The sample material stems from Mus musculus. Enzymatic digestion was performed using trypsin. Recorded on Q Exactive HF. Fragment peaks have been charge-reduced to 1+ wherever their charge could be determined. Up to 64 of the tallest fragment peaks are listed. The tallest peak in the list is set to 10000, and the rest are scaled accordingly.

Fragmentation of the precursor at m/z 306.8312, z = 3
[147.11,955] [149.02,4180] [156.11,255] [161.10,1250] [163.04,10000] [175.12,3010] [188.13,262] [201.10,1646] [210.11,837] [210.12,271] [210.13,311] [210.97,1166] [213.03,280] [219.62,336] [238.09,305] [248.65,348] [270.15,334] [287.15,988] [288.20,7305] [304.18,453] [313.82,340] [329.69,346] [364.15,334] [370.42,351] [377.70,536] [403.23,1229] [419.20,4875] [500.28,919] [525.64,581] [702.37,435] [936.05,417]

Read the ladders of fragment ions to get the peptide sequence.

A neutral mass of 917.472 Da follows from the precursor at m/z 306.8312 with charge 3+.

y series from the C-terminal end, starting value H2O + H+ (19.018):
y1 175.12: +156.10 = R
y2 288.20: +113.08 = L/I
y3 403.23: +115.03 = D
y4 500.28: +97.05 = P
Subtracting the last y ion from MH+: 418.20 = an unassigned stretch

The b ladder begins at 1.007 (a proton) and is read from the N-terminus:
b2 304.18: +303.17 = a gap that fits F + R (order open)
b3 419.20: +115.02 = D

So far the sequence reads [gap 303.17]DPDLR, with masses in place of the unread parts. Leu and Ile weigh the same, so both are written L.

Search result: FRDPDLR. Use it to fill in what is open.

303.17: FR, 303.170 by calculation
The whole peptide comes to 917.472 Da, against 917.472 measured.

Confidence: very strong, 99%
Fragment matches: 175.12 (y1+), 288.20 (y2+), 403.23 (y3+), 500.28 (y4+), 304.18 (b2+), 419.20 (b3+), 210.11 (b3++), 287.15 (b2-NH3+), 201.10 (b3-H2O++)